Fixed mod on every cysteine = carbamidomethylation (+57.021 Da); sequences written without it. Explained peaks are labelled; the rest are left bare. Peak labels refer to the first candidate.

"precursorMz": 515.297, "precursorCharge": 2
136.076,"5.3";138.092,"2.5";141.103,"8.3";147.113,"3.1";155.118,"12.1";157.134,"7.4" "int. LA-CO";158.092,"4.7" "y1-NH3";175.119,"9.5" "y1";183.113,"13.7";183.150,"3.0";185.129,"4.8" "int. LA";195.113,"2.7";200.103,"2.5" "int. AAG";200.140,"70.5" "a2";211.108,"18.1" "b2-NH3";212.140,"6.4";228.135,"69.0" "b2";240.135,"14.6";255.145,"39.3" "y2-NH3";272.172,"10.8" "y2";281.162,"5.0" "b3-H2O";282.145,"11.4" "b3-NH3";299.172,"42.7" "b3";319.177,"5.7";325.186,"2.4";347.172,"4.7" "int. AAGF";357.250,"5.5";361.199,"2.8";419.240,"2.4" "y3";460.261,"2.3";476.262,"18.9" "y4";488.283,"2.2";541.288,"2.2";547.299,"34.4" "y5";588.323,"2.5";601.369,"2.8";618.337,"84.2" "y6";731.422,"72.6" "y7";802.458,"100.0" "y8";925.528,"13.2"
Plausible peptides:
1. NLAIAAGFPR (prob. 0.99)
Molecular formula: C47H76N14O12
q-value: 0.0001

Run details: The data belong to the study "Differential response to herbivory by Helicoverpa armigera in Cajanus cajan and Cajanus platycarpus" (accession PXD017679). Species sampled: Cajanus cajan. Experimental condition: material: leaf. The protein sample was treated with trypsin for digestion. The measurements were made on Q Exactive HF.